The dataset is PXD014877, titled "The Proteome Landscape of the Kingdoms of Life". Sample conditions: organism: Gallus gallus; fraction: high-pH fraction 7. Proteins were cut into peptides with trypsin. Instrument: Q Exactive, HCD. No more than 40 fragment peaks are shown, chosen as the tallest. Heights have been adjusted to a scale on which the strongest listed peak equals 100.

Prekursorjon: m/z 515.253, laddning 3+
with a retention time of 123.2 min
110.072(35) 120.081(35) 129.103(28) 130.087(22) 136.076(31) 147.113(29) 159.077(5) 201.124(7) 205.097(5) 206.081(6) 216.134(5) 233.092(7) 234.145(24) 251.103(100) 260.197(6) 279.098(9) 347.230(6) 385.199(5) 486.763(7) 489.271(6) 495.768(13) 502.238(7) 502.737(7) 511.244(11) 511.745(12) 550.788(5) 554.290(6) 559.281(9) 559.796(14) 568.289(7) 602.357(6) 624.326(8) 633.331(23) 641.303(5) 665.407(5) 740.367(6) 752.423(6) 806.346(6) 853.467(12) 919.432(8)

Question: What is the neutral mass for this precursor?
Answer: The m/z less the proton mass (1.00728), all multiplied by 3, is 1542.737 Da.

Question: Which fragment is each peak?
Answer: y(1) +K at 147.11, y(2) +S at 234.15, y(3) +L at 347.23, y(6) +YEL at 752.42, y(7) +T at 853.47, y(8)(2+) +H at 495.77, y(10)(2+) +GA at 559.80, y(11)(2+) +F at 633.33, b(2) +DY at 279.10, y(1)-H2O at 129.10, y(1)-NH3 at 130.09, y(2)-H2O at 216.13, y(8)-H2O(2+) at 486.76, y(10)-H2O(2+) at 550.79, y(11)-H2O(2+) at 624.33, a(2) at 251.10, internal LS at 201.12, internal FG at 205.10, imm. H at 110.07, imm. F at 120.08, imm. Y at 136.08

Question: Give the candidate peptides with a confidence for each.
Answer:
1. DYFGAHTYELLSK	firm

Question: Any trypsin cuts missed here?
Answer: Zero.

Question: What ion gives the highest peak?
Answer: m/z 251.103 is due to a(2), that is, the first 2 residues (DY), charge 1+, minus CO.